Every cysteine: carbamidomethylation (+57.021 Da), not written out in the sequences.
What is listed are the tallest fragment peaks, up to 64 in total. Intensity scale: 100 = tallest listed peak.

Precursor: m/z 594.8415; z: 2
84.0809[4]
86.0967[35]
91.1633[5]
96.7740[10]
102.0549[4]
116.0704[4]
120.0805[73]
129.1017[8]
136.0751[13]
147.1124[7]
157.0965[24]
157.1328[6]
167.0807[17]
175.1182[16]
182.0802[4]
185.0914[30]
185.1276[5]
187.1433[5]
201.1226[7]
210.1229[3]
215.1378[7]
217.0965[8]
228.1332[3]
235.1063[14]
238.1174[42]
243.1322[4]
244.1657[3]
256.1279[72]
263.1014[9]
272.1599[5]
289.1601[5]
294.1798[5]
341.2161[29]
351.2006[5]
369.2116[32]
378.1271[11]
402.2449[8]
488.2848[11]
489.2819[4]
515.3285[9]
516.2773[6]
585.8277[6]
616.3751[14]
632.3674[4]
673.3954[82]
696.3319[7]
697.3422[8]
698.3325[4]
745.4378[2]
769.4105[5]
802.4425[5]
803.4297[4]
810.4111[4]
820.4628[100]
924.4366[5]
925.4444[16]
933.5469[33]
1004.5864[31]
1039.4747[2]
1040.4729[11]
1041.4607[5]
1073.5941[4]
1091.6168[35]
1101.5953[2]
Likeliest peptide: PSALFGTLLNR (near certain, 99%)
Chemical formula: C54H89N15O15
Calculated mass: 1187.6663 Da
Precursor mass error: +1.8 ppm
Explained intensity: 78%
Order not shown by the fragments: none
Fragment ions: L/I immonium = 86.0967, F immonium = 120.0805, a2 = 157.0965, internal AL-CO = 157.1328, b2-H2O = 167.0807, y1 = 175.1182, b2 = 185.0914, internal AL = 185.1276, internal TL-CO = 187.1433, internal TL = 215.1378, a3 = 228.1332, b3-H2O = 238.1174, b3 = 256.1279, internal SAL = 272.1599, y2 = 289.1601, a4 = 341.2161, b4-H2O = 351.2006, b4 = 369.2116, y3 = 402.2449, a5 = 488.2848, y4 = 515.3285, b5 = 516.2773, parent-H2O 2+ = 585.8277, y5 = 616.3751, y6 = 673.3954, y7-NH3 = 803.4297, y7 = 820.4628, y8 = 933.5469, y9 = 1004.5864, y10 = 1091.6168

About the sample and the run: Sample conditions: organism: Synechococcus; treatment: cyanophage infection. enzyme=trypsin. The spectra come from Q Exactive, and fragmentation was by HCD.